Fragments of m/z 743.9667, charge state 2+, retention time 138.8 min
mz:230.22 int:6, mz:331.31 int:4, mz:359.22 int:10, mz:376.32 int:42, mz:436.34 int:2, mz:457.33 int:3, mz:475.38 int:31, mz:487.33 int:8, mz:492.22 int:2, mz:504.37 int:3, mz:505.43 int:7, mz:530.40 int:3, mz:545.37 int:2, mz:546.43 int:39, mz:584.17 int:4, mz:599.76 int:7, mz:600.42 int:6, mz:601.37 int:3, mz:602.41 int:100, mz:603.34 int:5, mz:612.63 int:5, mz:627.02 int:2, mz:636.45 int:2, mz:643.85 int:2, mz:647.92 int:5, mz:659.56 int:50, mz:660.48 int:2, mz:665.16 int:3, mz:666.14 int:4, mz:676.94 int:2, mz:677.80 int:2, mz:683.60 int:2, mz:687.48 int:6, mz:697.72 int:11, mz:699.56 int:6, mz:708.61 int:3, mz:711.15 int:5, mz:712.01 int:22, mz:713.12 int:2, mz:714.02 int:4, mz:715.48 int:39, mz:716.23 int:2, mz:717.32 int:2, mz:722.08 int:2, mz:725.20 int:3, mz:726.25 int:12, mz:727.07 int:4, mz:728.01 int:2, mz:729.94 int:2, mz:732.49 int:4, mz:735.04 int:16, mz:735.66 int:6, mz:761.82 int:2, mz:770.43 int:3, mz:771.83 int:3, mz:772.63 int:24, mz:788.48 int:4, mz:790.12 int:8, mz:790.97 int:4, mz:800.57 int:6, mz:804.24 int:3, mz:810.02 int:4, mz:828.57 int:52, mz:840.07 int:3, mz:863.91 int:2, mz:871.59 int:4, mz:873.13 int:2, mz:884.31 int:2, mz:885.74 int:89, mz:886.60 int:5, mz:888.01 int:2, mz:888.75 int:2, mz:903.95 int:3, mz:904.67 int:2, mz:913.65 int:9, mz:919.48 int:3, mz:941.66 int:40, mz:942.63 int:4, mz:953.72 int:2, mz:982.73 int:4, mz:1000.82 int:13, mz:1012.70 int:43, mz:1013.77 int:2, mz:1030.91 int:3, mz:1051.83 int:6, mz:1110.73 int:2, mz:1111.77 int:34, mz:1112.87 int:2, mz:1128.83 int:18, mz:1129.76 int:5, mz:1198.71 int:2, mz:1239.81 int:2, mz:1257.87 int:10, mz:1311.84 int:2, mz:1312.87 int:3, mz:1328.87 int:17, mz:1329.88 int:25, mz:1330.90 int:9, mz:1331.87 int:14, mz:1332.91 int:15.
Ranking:
  [TMT6plex]-EQDLILAVK[TMT6plex] (confidence 99%)
Theoretical neutral mass: 1485.9172 Da
Precursor mass error: +1.1 ppm
Share of listed intensity explained: 68%
Cleavages seen: 8 of 8
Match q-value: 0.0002
Protein match: Caskin-2 (CASKIN2, Q8WXE0)
Position in protein: 4-12
Organism: Homo sapiens
Observed mass: 1485.919 Da
Residues the ladder does not order: none
Ion assignments:
m/z 376.32: y1
m/z 475.38: y2
m/z 546.43: y3
m/z 659.56: y4
m/z 772.63: y5
m/z 885.74: y6
m/z 1000.82: y7
m/z 1128.83: y8
m/z 359.22: b1
m/z 487.33: b2
m/z 602.41: b3
m/z 715.48: b4
m/z 828.57: b5
m/z 941.66: b6
m/z 1012.70: b7
m/z 1111.77: b8
m/z 982.73: y7-H2O
m/z 1110.73: y8-H2O
m/z 331.31: a1
m/z 687.48: a4
m/z 800.57: a5
m/z 913.65: a6
m/z 735.04: precursor-H2O²⁺
m/z 603.34: b3 13C
m/z 660.48: y4 13C
m/z 886.60: y6 13C
m/z 942.63: b6 13C
m/z 1013.77: b7 13C
m/z 1112.87: b8 13C
m/z 1129.76: y8 13C

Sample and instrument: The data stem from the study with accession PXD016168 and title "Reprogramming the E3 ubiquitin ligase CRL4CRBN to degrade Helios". Organism of origin: Homo sapiens. Experimental condition: run type: fraction series; strain: Jurkat; material: cells; health: T-cell acute lymphoblastic leukemia cell line; time: 4 hours; tmt channels: vehicle (DMSO) x3, ALV1 1 µM, ALV2 1 µM; fraction: 20. Protein digestion was performed with trypsin. Precursors were fragmented using CID; instrument: Orbitrap Fusion Lumos. The fragment scans are low resolution (about ±0.5 m/z).